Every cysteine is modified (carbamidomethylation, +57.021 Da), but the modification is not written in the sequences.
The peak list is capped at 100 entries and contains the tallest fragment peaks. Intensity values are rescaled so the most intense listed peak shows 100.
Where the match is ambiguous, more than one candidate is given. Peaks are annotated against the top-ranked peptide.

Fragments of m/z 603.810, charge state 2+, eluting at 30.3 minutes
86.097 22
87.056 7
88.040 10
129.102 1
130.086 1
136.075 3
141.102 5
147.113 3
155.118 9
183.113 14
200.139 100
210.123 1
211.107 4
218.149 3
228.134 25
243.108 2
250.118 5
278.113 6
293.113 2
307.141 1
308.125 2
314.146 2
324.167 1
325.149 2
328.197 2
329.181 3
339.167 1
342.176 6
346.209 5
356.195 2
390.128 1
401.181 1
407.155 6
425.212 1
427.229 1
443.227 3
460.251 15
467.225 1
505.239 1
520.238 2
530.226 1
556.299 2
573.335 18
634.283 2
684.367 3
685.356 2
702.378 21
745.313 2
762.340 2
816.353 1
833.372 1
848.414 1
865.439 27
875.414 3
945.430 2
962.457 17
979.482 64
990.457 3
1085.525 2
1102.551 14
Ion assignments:
| m/z | ion |
|---|---|
| 147.113 | y1 |
| 218.149 | y2 |
| 346.209 | y3 |
| 460.251 | y4 |
| 573.335 | y5 |
| 702.378 | y6 |
| 865.439 | y7 |
| 979.482 | y8 |
| 228.134 | b2 |
| 342.176 | b3 |
| 505.239 | b4 |
| 634.283 | b5 |
| 129.102 | y1-H2O |
| 130.086 | y1-NH3 |
| 328.197 | y3-H2O |
| 329.181 | y3-NH3 |
| 443.227 | y4-NH3 |
| 684.367 | y6-H2O |
| 685.356 | y6-NH3 |
| 848.414 | y7-NH3 |
| 962.457 | y8-NH3 |
| 210.123 | b2-H2O |
| 211.107 | b2-NH3 |
| 324.167 | b3-H2O |
| 325.149 | b3-NH3 |
| 87.056 | a1 |
| 200.139 | a2 |
| 243.108 | int. NQ |
| 250.118 | int. NY-CO |
| 278.113 | int. NY |
| 293.113 | int. YE |
| 314.146 | int. NQA |
| 407.155 | int. NYE |
| 427.229 | int. LNQA |
| 520.238 | int. INYE |
| 86.097 | imm. L/I |
| 136.075 | imm. Y |
Proposed peptide: NINYELNQAK, probability 99%
Modifications: none; Bonds covered: 8 of 9; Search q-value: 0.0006; Protein's organism: Paramecium tetraurelia; Observed mass: 1205.605 Da; Stretches of unproven order: N1-I2

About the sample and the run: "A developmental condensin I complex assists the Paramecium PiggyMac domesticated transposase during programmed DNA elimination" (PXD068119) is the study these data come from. Species: Paramecium tetraurelia. Digestion: trypsin. Spectra were acquired on timsTOF Pro 2.